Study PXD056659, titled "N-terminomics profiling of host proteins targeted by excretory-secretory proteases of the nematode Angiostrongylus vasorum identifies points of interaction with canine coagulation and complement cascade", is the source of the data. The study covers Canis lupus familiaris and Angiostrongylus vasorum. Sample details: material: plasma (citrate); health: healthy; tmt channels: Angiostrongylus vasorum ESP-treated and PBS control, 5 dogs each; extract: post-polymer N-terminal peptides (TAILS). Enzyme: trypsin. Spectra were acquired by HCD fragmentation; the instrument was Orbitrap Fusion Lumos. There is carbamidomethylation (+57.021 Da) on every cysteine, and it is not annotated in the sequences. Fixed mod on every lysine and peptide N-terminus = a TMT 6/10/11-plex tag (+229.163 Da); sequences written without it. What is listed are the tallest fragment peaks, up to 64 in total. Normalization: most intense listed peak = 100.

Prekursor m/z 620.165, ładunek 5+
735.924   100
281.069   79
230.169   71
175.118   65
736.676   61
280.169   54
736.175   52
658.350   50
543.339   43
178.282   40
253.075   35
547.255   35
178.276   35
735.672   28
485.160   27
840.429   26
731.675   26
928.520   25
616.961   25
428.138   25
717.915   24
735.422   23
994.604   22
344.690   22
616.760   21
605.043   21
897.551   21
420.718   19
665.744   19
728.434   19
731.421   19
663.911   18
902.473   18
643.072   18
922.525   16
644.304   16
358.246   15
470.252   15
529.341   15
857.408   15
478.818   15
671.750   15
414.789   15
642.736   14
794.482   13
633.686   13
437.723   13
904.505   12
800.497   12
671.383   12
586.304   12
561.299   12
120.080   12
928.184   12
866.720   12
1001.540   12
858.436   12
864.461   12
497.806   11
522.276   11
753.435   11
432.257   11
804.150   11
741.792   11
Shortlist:
1. QKLQELQEKLSPLGEELRDR 0.99
PTMs: only the fixed ones; Formula: C127[13C]12H237N34[15N]3O41; Calculated monoisotopic mass: 3095.7911 Da; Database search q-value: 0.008; Neutral mass: 3095.789 Da
Peak annotations:
175.118,y1
280.169,y4++
344.690,y5++
437.723,y7++
586.304,y10++
633.686,y14+++
671.383,y15+++
358.246,b2++
414.789,b3++
478.818,b4++
543.339,b5++
663.911,b7++
728.434,b8++
605.043,b9+++
642.736,b10+++
671.750,b11+++
741.792,b13+++
857.408,y7-NH3
616.760,prec-NH3^5
230.169,cleaved tag
616.961,prec-NH3^5 iso1
643.072,b10+++ iso1